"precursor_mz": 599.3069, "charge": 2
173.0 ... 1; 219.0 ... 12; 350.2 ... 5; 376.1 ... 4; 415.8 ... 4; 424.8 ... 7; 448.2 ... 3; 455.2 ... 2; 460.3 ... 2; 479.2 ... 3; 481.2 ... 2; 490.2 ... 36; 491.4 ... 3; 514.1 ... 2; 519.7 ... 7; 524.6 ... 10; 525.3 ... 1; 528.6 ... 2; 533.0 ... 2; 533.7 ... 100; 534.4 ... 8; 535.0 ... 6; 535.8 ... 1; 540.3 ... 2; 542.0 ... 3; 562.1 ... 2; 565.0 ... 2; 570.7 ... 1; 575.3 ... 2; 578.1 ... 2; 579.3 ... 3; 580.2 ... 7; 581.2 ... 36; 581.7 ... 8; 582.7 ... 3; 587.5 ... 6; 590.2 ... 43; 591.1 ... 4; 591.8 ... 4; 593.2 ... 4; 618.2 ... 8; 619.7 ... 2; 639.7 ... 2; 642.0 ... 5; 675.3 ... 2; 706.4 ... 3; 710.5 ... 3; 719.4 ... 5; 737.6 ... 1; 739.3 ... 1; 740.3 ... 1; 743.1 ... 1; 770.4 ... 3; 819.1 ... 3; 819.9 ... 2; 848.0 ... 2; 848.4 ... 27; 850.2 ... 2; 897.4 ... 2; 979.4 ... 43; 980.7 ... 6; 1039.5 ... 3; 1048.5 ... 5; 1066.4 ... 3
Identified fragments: 219.0 is y2 | 350.2 is y3 | 479.2 is y4 | 580.2 is y5 | 618.2 is b4 | 719.4 is b5 | 848.4 is b6 | 979.4 is b7 | 1066.4 is b8 | 1048.5 is b8-H2O | 590.2 is precursor-H2O++
Peptide candidates: {"(tmt)-GPAYTEMSL": "99%"}
PTMs: a TMT 6/10/11-plex tag on the N-terminus; Molecular formula: C50[13C]4H85N10[15N]O17S; Precursor error: +3.5 ppm; Bonds covered: 5 of 8; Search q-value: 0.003; Protein: Quinone-dependent D-lactate dehydrogenase (dld, P06149); Protein positions: 167-175; Taxon: Escherichia coli; Neutral mass: 1196.599 Da

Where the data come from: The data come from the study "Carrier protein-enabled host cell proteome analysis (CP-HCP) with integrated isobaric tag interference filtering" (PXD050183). Sampled organism(s): Escherichia coli. The sample: strain: DH5-alpha; material: cell lysate digest; medium: LB broth. Protein digestion was performed with trypsin. Setup: Orbitrap Fusion, CID. Fragment masses are of low resolution, good to about 0.5 m/z.